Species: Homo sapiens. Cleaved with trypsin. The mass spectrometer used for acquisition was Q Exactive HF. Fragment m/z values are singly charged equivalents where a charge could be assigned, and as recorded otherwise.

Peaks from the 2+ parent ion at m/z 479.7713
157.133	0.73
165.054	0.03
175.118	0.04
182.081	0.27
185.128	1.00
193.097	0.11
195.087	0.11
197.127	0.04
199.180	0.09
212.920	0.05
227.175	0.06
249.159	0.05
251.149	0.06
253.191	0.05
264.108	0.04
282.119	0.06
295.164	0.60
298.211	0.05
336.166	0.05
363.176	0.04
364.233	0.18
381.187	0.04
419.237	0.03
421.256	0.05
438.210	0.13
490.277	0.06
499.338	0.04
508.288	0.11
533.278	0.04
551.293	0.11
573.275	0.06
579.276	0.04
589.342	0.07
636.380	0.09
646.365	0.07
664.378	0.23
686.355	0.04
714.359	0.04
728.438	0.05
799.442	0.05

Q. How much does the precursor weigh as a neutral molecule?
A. Neutral mass: 957.528 Da; formula: (m/z − 1.00728) × 2.

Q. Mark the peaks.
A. {"y2": 295.164, "b2": 227.175, "b3": 364.233, "b4": 421.256, "b5": 508.288, "b7": 664.378, "y7-H2O": 714.359, "b5-H2O": 490.277, "b6-H2O": 589.342, "b7-H2O": 646.365, "a2": 199.180, "a7": 636.380, "int. HGS-H2O": 264.108, "int. HGS": 282.119, "int. HGSV": 381.187}

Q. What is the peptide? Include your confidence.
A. ILHGSVGYL 98%